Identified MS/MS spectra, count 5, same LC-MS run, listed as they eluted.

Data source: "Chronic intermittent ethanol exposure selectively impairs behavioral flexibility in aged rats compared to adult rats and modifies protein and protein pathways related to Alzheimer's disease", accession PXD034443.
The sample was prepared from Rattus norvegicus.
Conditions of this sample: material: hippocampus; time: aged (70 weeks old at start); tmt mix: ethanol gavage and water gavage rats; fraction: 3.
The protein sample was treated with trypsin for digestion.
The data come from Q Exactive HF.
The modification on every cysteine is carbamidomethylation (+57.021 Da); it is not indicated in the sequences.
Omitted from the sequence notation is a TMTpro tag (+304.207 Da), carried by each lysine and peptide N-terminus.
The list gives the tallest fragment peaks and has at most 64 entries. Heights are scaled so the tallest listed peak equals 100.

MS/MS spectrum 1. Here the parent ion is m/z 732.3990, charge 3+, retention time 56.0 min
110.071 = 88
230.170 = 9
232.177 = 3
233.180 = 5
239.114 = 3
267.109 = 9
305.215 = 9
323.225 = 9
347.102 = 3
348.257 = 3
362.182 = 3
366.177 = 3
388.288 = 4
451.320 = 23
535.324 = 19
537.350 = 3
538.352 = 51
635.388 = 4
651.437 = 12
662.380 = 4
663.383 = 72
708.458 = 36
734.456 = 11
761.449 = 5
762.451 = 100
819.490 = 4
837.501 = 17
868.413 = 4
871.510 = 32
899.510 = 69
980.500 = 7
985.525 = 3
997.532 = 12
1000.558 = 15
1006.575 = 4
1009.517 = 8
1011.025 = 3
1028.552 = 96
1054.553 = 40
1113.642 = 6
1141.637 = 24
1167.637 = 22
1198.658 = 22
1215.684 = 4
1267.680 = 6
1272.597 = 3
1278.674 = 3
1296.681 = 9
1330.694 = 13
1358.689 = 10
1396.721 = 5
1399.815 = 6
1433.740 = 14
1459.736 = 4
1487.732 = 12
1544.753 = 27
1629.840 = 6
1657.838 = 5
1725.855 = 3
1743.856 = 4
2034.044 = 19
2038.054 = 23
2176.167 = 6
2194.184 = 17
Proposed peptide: MVQVHELGCEGISK
Chance of being right: 99%
Competing matches: none close
Peak annotations:
110.071 = 88 = H immonium
230.170 = 9 = ?
232.177 = 3 = ?
233.180 = 5 = ?
239.114 = 3 = int HE-CO
267.109 = 9 = int HE
305.215 = 9 = tag ion
323.225 = 9 = ?
347.102 = 3 = int GCE
348.257 = 3 = ?
362.182 = 3 = ?
366.177 = 3 = int VHE
388.288 = 4 = ?
451.320 = 23 = y1
535.324 = 19 = b2
537.350 = 3 = ?
538.352 = 51 = y2
635.388 = 4 = a3
651.437 = 12 = y3
662.380 = 4 = ?
663.383 = 72 = b3
708.458 = 36 = y4
734.456 = 11 = a4
761.449 = 5 = ?
762.451 = 100 = b4
819.490 = 4 = y5-H2O
837.501 = 17 = y5
868.413 = 4 = ?
871.510 = 32 = a5
899.510 = 69 = b5
980.500 = 7 = y6-NH3
985.525 = 3 = ?
997.532 = 12 = y6
1000.558 = 15 = a6
1006.575 = 4 = ?
1009.517 = 8 = ?
1011.025 = 3 = ?
1028.552 = 96 = b6
1054.553 = 40 = y7
1113.642 = 6 = a7
1141.637 = 24 = b7
1167.637 = 22 = y8
1198.658 = 22 = b8
1215.684 = 4 = ?
1267.680 = 6 = ?
1272.597 = 3 = ?
1278.674 = 3 = y9-H2O
1296.681 = 9 = y9
1330.694 = 13 = a9
1358.689 = 10 = b9
1396.721 = 5 = ?
1399.815 = 6 = ?
1433.740 = 14 = y10
1459.736 = 4 = a10
1487.732 = 12 = b10
1544.753 = 27 = b11
1629.840 = 6 = a12
1657.838 = 5 = b12
1725.855 = 3 = ?
1743.856 = 4 = ?
2034.044 = 19 = ?
2038.054 = 23 = ?
2176.167 = 6 = ?
2194.184 = 17 = ?

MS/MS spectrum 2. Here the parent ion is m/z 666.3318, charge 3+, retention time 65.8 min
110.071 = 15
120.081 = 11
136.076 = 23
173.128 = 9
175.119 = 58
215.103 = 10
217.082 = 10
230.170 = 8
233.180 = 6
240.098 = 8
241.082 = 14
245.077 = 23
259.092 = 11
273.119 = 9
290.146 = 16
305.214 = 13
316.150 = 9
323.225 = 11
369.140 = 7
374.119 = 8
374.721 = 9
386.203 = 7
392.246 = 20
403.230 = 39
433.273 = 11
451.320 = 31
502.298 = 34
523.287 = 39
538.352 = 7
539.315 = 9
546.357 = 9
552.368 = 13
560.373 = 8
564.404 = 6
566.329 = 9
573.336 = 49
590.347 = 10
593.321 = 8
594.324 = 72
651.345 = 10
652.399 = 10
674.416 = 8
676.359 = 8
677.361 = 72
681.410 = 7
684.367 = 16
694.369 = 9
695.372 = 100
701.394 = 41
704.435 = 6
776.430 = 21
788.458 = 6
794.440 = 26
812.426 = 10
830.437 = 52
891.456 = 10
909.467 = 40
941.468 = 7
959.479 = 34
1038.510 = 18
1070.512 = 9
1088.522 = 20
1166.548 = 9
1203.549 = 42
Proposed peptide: SMATVDEEEQAVLDR
Chance of being right: 99%
Competing matches: none close
Peak annotations:
110.071 = 15 = ?
120.081 = 11 = ?
136.076 = 23 = ?
173.128 = 9 = ?
175.119 = 58 = y1
215.103 = 10 = int VD
217.082 = 10 = int DE-CO
230.170 = 8 = ?
233.180 = 6 = ?
240.098 = 8 = ?
241.082 = 14 = int EE-H2O
245.077 = 23 = int DE
259.092 = 11 = int EE
273.119 = 9 = y2-NH3
290.146 = 16 = y2
305.214 = 13 = tag ion
316.150 = 9 = int TVD
323.225 = 11 = ?
369.140 = 7 = ?
374.119 = 8 = int DEE
374.721 = 9 = ?
386.203 = 7 = y3-NH3
392.246 = 20 = b1
403.230 = 39 = y3
433.273 = 11 = ?
451.320 = 31 = ?
502.298 = 34 = y4
523.287 = 39 = b2
538.352 = 7 = ?
539.315 = 9 = ?
546.357 = 9 = ?
552.368 = 13 = ?
560.373 = 8 = ?
564.404 = 6 = ?
566.329 = 9 = a3
573.336 = 49 = y5
590.347 = 10 = ?
593.321 = 8 = ?
594.324 = 72 = b3
651.345 = 10 = ?
652.399 = 10 = ?
674.416 = 8 = ?
676.359 = 8 = ?
677.361 = 72 = b4-H2O
681.410 = 7 = ?
684.367 = 16 = y6-NH3
694.369 = 9 = ?
695.372 = 100 = b4
701.394 = 41 = y6
704.435 = 6 = ?
776.430 = 21 = b5-H2O
788.458 = 6 = ?
794.440 = 26 = b5
812.426 = 10 = y7-H2O
830.437 = 52 = y7
891.456 = 10 = b6-H2O
909.467 = 40 = b6
941.468 = 7 = y8-H2O
959.479 = 34 = y8
1038.510 = 18 = b7
1070.512 = 9 = y9-H2O
1088.522 = 20 = y9
1166.548 = 9 = ?
1203.549 = 42 = y10

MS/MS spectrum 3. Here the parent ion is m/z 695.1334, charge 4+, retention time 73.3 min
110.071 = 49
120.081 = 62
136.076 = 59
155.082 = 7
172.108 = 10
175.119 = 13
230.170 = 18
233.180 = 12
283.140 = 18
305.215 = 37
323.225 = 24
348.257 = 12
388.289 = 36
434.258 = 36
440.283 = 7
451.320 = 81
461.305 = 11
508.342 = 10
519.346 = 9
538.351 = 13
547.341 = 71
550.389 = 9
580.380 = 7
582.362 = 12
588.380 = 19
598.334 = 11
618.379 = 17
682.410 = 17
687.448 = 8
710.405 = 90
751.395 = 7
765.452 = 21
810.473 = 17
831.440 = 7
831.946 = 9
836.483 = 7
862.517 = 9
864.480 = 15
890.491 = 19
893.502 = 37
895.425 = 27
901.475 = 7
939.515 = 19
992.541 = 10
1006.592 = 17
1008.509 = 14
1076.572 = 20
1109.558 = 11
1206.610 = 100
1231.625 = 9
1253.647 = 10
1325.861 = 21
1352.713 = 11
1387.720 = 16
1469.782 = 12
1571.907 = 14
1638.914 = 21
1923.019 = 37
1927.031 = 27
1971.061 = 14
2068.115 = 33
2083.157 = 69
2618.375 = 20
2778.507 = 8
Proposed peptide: ELYPGQFKPTICHYFIR
Chance of being right: 99%
Competing matches: none close
Peak annotations:
110.071 = 49 = H immonium
120.081 = 62 = F immonium
136.076 = 59 = Y immonium
155.082 = 7 = int PG
172.108 = 10 = ?
175.119 = 13 = y1
230.170 = 18 = ?
233.180 = 12 = ?
283.140 = 18 = int PGQ
305.215 = 37 = tag ion
323.225 = 24 = ?
348.257 = 12 = ?
388.289 = 36 = ?
434.258 = 36 = b1
440.283 = 7 = ?
451.320 = 81 = ?
461.305 = 11 = ?
508.342 = 10 = ?
519.346 = 9 = a2
538.351 = 13 = ?
547.341 = 71 = b2
550.389 = 9 = ?
580.380 = 7 = int FK
582.362 = 12 = ?
588.380 = 19 = ?
598.334 = 11 = y4
618.379 = 17 = ?
682.410 = 17 = a3
687.448 = 8 = ?
710.405 = 90 = b3
751.395 = 7 = ?
765.452 = 21 = ?
810.473 = 17 = ?
831.440 = 7 = ?
831.946 = 9 = ?
836.483 = 7 = a5
862.517 = 9 = int PGQFK
864.480 = 15 = b5
890.491 = 19 = ?
893.502 = 37 = y11++
895.425 = 27 = y6
901.475 = 7 = ?
939.515 = 19 = ?
992.541 = 10 = b6
1006.592 = 17 = ?
1008.509 = 14 = y7
1076.572 = 20 = ?
1109.558 = 11 = y8
1206.610 = 100 = y9
1231.625 = 9 = ?
1253.647 = 10 = ?
1325.861 = 21 = ?
1352.713 = 11 = ?
1387.720 = 16 = ?
1469.782 = 12 = ?
1571.907 = 14 = b8
1638.914 = 21 = y10
1923.019 = 37 = ?
1927.031 = 27 = ?
1971.061 = 14 = y13
2068.115 = 33 = y14
2083.157 = 69 = ?
2618.375 = 20 = ?
2778.507 = 8 = ?

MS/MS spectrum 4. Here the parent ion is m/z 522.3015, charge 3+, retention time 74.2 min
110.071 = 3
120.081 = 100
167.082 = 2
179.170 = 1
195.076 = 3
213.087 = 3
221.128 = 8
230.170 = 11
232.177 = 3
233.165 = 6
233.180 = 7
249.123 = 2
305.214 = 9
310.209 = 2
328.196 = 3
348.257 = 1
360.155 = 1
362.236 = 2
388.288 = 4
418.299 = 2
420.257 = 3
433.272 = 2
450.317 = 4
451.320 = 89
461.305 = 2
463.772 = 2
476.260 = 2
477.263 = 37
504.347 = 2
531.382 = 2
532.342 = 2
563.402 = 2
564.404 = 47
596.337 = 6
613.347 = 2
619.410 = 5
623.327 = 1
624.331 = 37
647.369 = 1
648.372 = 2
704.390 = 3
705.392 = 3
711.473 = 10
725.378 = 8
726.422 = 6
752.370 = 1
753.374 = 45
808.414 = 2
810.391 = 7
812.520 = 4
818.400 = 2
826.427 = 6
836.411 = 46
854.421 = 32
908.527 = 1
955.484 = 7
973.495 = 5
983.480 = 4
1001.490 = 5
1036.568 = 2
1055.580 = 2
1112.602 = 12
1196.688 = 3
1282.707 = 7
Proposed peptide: GDFETFIK
Chance of being right: 99%
Competing matches: none close
Peak annotations:
110.071 = 3 = ?
120.081 = 100 = F immonium
167.082 = 2 = ?
179.170 = 1 = ?
195.076 = 3 = ?
213.087 = 3 = ?
221.128 = 8 = int TF-CO
230.170 = 11 = ?
232.177 = 3 = ?
233.165 = 6 = ?
233.180 = 7 = ?
249.123 = 2 = int TF
305.214 = 9 = tag ion
310.209 = 2 = ?
328.196 = 3 = ?
348.257 = 1 = ?
360.155 = 1 = ?
362.236 = 2 = b1
388.288 = 4 = ?
418.299 = 2 = ?
420.257 = 3 = ?
433.272 = 2 = ?
450.317 = 4 = ?
451.320 = 89 = y1
461.305 = 2 = ?
463.772 = 2 = ?
476.260 = 2 = ?
477.263 = 37 = b2
504.347 = 2 = ?
531.382 = 2 = ?
532.342 = 2 = ?
563.402 = 2 = ?
564.404 = 47 = y2
596.337 = 6 = a3
613.347 = 2 = ?
619.410 = 5 = ?
623.327 = 1 = ?
624.331 = 37 = b3
647.369 = 1 = ?
648.372 = 2 = ?
704.390 = 3 = ?
705.392 = 3 = ?
711.473 = 10 = y3
725.378 = 8 = a4
726.422 = 6 = ?
752.370 = 1 = ?
753.374 = 45 = b4
808.414 = 2 = ?
810.391 = 7 = ?
812.520 = 4 = y4
818.400 = 2 = ?
826.427 = 6 = a5
836.411 = 46 = b5-H2O
854.421 = 32 = b5
908.527 = 1 = ?
955.484 = 7 = ?
973.495 = 5 = a6
983.480 = 4 = b6-H2O
1001.490 = 5 = b6
1036.568 = 2 = ?
1055.580 = 2 = ?
1112.602 = 12 = ?
1196.688 = 3 = ?
1282.707 = 7 = ?

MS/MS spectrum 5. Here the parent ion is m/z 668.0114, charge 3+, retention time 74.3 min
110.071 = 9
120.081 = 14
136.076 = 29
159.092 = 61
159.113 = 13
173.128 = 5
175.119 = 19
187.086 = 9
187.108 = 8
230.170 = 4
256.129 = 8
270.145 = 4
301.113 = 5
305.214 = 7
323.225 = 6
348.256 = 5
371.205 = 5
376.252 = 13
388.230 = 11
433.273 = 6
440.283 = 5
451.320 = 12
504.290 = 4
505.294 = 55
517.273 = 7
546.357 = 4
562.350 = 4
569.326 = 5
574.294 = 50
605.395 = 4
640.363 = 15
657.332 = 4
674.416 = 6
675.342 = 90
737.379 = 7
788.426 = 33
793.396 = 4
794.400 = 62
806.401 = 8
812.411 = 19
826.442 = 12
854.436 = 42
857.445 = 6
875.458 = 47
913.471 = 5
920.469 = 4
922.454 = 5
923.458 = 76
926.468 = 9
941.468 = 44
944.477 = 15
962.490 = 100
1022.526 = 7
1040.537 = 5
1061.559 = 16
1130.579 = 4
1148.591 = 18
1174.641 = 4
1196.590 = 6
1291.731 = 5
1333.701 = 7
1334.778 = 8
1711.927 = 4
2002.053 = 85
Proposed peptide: AEYWSVSSLTGENVR
Chance of being right: 99%
Competing matches: none close
Peak annotations:
110.071 = 9 = ?
120.081 = 14 = ?
136.076 = 29 = Y immonium
159.092 = 61 = W immonium
159.113 = 13 = int SV-CO
173.128 = 5 = ?
175.119 = 19 = y1
187.086 = 9 = ?
187.108 = 8 = int SV
230.170 = 4 = ?
256.129 = 8 = ?
270.145 = 4 = ?
301.113 = 5 = int GEN
305.214 = 7 = tag ion
323.225 = 6 = ?
348.256 = 5 = a1
371.205 = 5 = y3-NH3
376.252 = 13 = b1
388.230 = 11 = y3
433.273 = 6 = ?
440.283 = 5 = ?
451.320 = 12 = ?
504.290 = 4 = ?
505.294 = 55 = b2
517.273 = 7 = y4
546.357 = 4 = ?
562.350 = 4 = ?
569.326 = 5 = ?
574.294 = 50 = y5
605.395 = 4 = ?
640.363 = 15 = a3
657.332 = 4 = y6-H2O
674.416 = 6 = ?
675.342 = 90 = y6
737.379 = 7 = ?
788.426 = 33 = y7
793.396 = 4 = ?
794.400 = 62 = ?
806.401 = 8 = ?
812.411 = 19 = ?
826.442 = 12 = a4
854.436 = 42 = b4
857.445 = 6 = y8-H2O
875.458 = 47 = y8
913.471 = 5 = a5
920.469 = 4 = ?
922.454 = 5 = ?
923.458 = 76 = b5-H2O
926.468 = 9 = ?
941.468 = 44 = b5
944.477 = 15 = y9-H2O
962.490 = 100 = y9
1022.526 = 7 = b6-H2O
1040.537 = 5 = b6
1061.559 = 16 = y10
1130.579 = 4 = y11-H2O
1148.591 = 18 = y11
1174.641 = 4 = ?
1196.590 = 6 = b8-H2O
1291.731 = 5 = ?
1333.701 = 7 = ?
1334.778 = 8 = ?
1711.927 = 4 = ?
2002.053 = 85 = ?